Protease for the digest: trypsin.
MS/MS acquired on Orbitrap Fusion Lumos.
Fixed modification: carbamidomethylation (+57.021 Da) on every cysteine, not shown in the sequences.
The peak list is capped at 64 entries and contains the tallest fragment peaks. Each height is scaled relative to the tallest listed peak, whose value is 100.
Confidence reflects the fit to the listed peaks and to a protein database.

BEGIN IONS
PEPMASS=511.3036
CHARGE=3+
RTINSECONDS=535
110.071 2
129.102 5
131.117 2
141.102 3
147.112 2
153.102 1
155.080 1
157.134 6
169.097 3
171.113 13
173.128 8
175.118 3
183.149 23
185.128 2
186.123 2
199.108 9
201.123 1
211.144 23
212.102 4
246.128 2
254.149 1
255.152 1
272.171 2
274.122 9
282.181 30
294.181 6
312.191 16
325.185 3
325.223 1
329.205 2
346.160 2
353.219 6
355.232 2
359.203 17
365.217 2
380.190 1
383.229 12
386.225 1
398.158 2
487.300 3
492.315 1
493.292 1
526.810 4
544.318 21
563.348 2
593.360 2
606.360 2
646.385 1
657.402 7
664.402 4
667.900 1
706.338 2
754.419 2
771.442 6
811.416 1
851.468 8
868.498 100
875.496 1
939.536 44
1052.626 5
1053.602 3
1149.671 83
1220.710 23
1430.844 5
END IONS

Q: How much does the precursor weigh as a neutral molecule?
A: The neutral mass is 1530.889 Da, from (m/z − 1.00728) × 3.

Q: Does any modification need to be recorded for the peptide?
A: Nope.

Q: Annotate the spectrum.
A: 175.118 (y(1) +R); 359.203 (y(3) +PS); 487.300 (y(4) +K); 544.318 (y(5) +G); 657.402 (y(6) +L); 329.205 (y(6)++); 771.442 (y(7) +N); 386.225 (y(7)++); 868.498 (y(8) +P); 939.536 (y(9) +A); 1052.626 (y(10) +L); 526.810 (y(10)++); 1149.671 (y(11) +P); 1220.710 (y(12) +A); 1430.844 (y(14) +PL); 199.108 (b(2) +TP); 312.191 (b(3) +L); 383.229 (b(4) +A); 593.360 (b(6) +PL); 664.402 (b(7) +A); 875.496 (b(9) +PN); 754.419 (y(7)-NH3); 851.468 (y(8)-NH3); 294.181 (b(3)-H2O); 365.217 (b(4)-H2O); 646.385 (b(7)-H2O); 171.113 (a(2)); 355.232 (a(4)); 141.102 (internal-AP-CO); 157.134 (internal-LA-CO); 169.097 (internal-AP); 183.149 (internal-PL-CO); 185.128 (internal-LA); 186.123 (internal-GK); 211.144 (internal-PL); 212.102 (internal-PN); 282.181 (internal-PLA); 325.185 (internal-PNL); 353.219 (internal-APLA); 492.315 (internal-PLAPL); 606.360 (internal-PLAPNL)

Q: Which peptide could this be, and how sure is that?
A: {"TPLAPLAPNLGKPSR": "99%"}

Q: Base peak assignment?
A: m/z 868.498 is labelled y(8), which refers to the last 8 residues (PNLGKPSR), charge 1+.

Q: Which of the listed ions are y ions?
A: y1, y3, y4, y5, y6, y7, y8, y9, y10, y11, y12 and y14.

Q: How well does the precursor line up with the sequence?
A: That is an error of +0.5 ppm, since the calculated m/z is 511.3033.

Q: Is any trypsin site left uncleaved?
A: Missed cleavages: none.